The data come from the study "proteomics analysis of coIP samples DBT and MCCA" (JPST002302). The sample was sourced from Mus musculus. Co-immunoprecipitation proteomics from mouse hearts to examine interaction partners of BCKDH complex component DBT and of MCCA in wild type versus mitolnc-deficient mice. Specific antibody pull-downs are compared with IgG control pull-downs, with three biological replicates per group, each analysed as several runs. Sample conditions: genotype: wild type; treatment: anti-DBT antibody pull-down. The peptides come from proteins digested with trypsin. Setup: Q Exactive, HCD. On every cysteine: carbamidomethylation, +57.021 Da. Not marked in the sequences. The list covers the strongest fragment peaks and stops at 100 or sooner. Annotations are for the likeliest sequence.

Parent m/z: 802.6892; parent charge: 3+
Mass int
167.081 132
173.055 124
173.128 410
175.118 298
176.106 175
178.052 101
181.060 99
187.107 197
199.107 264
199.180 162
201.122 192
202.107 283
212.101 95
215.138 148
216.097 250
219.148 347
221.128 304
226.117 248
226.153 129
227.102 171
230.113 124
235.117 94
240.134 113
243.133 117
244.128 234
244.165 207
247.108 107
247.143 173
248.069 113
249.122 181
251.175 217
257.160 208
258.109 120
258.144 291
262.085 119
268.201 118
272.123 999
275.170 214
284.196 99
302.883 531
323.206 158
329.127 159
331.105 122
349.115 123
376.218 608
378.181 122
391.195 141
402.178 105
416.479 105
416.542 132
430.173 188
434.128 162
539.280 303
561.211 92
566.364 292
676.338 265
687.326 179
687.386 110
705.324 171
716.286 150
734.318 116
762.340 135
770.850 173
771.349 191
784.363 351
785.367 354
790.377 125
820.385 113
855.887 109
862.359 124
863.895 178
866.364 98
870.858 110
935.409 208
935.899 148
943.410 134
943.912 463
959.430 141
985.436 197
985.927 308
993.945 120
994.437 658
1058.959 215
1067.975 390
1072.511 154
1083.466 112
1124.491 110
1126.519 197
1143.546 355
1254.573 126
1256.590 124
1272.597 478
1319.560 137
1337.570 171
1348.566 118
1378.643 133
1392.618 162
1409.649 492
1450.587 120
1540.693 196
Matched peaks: y2+ +QK (275.170) | y3+ +T (376.218) | y4+ +Y (539.280) | y7+ +H(ox)NH(ox) (959.430) | y8+ +L (1072.511) | y9+ +A (1143.546) | y10+ +E (1272.597) | y11+ +H (1409.649) | y11++ (705.324) | y12+ +M (1540.693) | y12++ (770.850) | y13++ +V (820.385) | y14++ +S (863.895) | y15++ +C (943.912) | y16++ +T (994.437) | y17++ +F (1067.975) | b2+ +GD (173.055) | b3+ +V (272.123) | b8+ (866.364) | y2-H2O+ (257.160) | y2-NH3+ (258.144) | y9-NH3+ (1126.519) | y10-H2O+ (1254.573) | y11-NH3+ (1392.618) | y12-NH3++ (762.340) | y15-NH3++ (935.409) | y16-H2O++ (985.436) | y16-NH3++ (985.927) | y17-H2O++ (1058.959) | a3+ (244.128) | int. SV (187.107) | int. TQ-H2O (212.101) | int. VF-CO (219.148) | int. FT-CO (221.128) | int. TQ (230.113) | int. VF (247.143) | int. CS (248.069) | int. FT (249.122) | int. TC (262.085) | int. TCS-H2O (331.105) | int. TCS (349.115) | y12++ isotope (771.349)
ID: GDVFTCSVMHEALH(ox)NH(ox)YTQK
Estimated probability: 0.75
Measured neutral mass: 2405.046 Da